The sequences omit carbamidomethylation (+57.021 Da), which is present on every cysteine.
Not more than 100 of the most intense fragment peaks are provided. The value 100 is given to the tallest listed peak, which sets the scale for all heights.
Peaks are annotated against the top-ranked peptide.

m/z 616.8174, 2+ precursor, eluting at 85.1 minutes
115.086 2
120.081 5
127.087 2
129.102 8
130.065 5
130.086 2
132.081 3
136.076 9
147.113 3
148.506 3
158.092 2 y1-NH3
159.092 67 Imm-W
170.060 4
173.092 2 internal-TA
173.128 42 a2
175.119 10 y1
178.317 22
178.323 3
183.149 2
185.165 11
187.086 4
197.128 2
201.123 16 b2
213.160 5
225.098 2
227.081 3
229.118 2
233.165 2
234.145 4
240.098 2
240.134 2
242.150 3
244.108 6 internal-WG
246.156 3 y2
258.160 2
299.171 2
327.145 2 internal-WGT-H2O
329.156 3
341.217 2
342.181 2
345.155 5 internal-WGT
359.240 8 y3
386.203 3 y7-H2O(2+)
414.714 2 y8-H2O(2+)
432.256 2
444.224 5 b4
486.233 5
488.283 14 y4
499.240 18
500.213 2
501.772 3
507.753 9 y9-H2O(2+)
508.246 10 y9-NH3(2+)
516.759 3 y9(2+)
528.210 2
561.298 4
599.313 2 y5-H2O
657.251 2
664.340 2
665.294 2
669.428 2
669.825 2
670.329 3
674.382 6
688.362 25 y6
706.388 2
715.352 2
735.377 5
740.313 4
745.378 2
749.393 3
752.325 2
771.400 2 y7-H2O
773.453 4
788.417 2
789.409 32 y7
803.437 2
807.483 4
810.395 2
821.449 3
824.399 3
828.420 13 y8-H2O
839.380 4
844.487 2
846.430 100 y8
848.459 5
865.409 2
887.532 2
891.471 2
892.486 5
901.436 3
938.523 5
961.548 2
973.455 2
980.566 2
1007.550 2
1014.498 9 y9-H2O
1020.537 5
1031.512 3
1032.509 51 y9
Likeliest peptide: SLWGTAEEIAR, confident
Molecular formula: C54H85N15O18
Precursor error: +0.4 ppm
Intensity explained: 63%
Precursor neutral mass: 1231.620 Da

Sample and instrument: The proteins underwent trypsin digestion. For these spectra the fragmentation method was HCD.